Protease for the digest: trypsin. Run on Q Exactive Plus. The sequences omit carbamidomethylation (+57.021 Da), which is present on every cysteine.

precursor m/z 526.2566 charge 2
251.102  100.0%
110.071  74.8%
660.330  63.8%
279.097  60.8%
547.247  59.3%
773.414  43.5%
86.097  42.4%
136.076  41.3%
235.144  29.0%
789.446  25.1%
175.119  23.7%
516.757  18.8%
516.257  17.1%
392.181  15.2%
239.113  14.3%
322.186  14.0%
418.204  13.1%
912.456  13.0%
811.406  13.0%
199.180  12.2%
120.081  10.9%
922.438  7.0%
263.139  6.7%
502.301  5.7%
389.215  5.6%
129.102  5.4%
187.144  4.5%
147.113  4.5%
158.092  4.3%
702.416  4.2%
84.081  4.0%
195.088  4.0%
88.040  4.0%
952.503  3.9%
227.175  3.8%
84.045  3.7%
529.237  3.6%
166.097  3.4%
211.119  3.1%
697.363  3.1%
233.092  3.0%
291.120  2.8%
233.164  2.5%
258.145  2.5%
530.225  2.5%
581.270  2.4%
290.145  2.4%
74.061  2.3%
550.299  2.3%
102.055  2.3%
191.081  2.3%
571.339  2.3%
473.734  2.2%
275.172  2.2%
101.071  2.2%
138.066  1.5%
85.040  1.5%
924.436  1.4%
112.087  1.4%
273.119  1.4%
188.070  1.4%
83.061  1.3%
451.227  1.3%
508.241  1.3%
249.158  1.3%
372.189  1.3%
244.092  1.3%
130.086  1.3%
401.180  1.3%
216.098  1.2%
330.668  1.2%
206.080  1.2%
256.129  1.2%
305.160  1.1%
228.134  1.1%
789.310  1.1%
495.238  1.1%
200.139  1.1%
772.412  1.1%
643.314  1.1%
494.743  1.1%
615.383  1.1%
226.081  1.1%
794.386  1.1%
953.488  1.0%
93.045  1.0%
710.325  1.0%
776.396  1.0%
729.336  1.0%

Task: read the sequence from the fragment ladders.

The 2+ precursor at m/z 526.2566 corresponds to a neutral mass of 1050.499 Da.

y ions, from the C-terminus, starting at water plus a proton (19.018):
y1 175.119: +156.101 = R
y2 290.145: +115.026 = D
y3 418.204: +128.059 = Q
y4 547.247: +129.043 = E
y5 660.330: +113.083 = L/I
y6 773.414: +113.084 = L/I
Delta (MH+ - last y): 278.09 = a gap (could be D + Y, or F + M, or M + M(+15.99), in either order)

Reading from the N-terminal end, the b series starts at a proton (1.007):
b2 279.097: +278.090 = a gap (could be D + Y, or F + M, or M + M(+15.99), in either order)
b3 392.181: +113.084 = L/I

So far the sequence reads <gap 278.090>LLEQDR, with masses in place of the unread parts. L is written for L/I.

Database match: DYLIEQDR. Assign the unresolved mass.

278.090: DY, 278.090 by calculation
Total: 1050.498 Da calculated, 1050.499 Da from the precursor.

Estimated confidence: 99%
Fragment ions: y1 +R at 175.119, y2 +D at 290.145, y3 +Q at 418.204, y4 +E at 547.247, y5 +I at 660.330, y5^2+ at 330.668, y6 +L at 773.414, b2 +DY at 279.097, b3 +L at 392.181, y1-NH3 at 158.092, y2-NH3 at 273.119, y3-NH3 at 401.180, y4-H2O at 529.237, y4-NH3 at 530.225, a1 at 88.040, a2 at 251.102, int LI-CO at 199.180, int QD-CO at 216.098, int LI at 227.175, int QD at 244.092, imm(E-H2O) at 84.045, imm(L/I) at 86.097, imm(Q) at 101.071, imm(E) at 102.055, imm(R-NH3) at 112.087, imm(Y) at 136.076
Likely interfering peptide: VYSSILNQK, 2+, precursor 526.29. Ions: y1 at 147.113, b2 at 263.139, y2 at 275.172, y3 at 389.215, y4 at 502.301, y5 at 615.383, y6 at 702.416, y7 at 789.446, y8 at 952.503